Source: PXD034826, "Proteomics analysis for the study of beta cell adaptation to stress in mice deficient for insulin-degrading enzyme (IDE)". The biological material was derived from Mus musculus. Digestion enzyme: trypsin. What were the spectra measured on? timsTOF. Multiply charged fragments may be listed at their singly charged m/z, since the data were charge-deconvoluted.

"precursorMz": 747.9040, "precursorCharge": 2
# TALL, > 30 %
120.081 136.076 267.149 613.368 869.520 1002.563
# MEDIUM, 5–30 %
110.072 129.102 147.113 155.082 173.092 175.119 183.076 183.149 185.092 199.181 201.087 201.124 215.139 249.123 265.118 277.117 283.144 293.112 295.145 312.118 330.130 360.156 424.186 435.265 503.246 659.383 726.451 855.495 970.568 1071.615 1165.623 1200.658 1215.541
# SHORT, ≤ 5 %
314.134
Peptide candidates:
  FFETTPLGSILNR, 99%
Molecular formula: C69H107N17O20
Precursor mass error: +3.8 ppm
Backbone bonds with an ion: 6 of 12
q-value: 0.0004
Precursor neutral mass: 1493.793 Da
Peak assignments: 175.119 is y1 +R, 659.383 is y6, 869.520 is y8 +PL, 435.265 is y8^2, 970.568 is y9 +T, 1071.615 is y10 +T, 1200.658 is y11 +E, 295.145 is b2 +FF, 424.186 is b3 +E, 267.149 is a2, 201.124 is internal SI, 249.123 is internal FE-CO, 277.117 is internal FE, 120.081 is immonium F